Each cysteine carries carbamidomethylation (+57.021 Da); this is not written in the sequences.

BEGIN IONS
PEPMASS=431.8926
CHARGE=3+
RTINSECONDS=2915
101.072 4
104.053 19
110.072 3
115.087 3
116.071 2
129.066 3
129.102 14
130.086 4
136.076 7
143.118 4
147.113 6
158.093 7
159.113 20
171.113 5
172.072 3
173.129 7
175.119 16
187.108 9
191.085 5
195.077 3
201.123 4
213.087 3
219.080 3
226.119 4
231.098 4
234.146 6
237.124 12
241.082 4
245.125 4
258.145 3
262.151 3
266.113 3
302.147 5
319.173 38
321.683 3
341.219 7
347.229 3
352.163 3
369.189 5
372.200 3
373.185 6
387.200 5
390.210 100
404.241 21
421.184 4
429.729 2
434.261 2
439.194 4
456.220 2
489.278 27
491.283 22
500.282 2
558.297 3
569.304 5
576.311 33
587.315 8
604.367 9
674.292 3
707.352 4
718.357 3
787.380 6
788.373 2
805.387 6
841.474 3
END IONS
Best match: GNKSISMSVAGSR (99%)
Mods: none | Molecular formula: C51H92N18O19S | Calculated monoisotopic mass: 1292.6507 Da | Mass error: +4.1 ppm | Share of listed intensity explained: 69% | Bonds covered: 10 of 12 | Protein: Keratin, type II cytoskeletal 4 (KRT4, P19013)
Explained peaks: 101.07 [internal AG-CO]; 104.05 [imm. M]; 129.07 [internal AG]; 143.12 [internal VA-CO]; 158.09 [y(1)-NH3]; 159.11 [internal SV-CO]; 171.11 [internal VA]; 172.07 [b(2)]; 173.13 [internal SI-CO]; 175.12 [y(1)]; 187.11 [internal SV]; 191.09 [internal SM-CO]; 201.12 [internal SI]; 219.08 [internal SM]; 245.13 [y(2)-NH3]; 258.15 [internal SVA]; 262.15 [y(2)]; 302.15 [y(3)-NH3]; 319.17 [y(3)]; 369.19 [b(4)-H2O]; 372.20 [y(4)-H2O]; 373.19 [y(4)-NH3]; 387.20 [b(4)]; 390.21 [y(4)]; 489.28 [y(5)]; 500.28 [b(5)]; 558.30 [y(6)-H2O]; 569.30 [b(6)-H2O]; 576.31 [y(6)]; 587.32 [b(6)]; 707.35 [y(7)]; 718.36 [b(7)]; 787.38 [b(8)-H2O]; 805.39 [b(8)]

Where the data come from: The sample was taken from Homo sapiens. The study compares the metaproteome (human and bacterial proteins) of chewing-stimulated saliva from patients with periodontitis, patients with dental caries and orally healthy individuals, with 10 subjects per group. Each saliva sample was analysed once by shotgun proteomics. Sample conditions: material: stimulated saliva; extract: LysC and trypsin digest; method: nano-LC C18 reversed phase, Q Exactive HF, top12 DDA HCD. Cleavage enzyme: trypsin. Spectra were acquired by HCD fragmentation.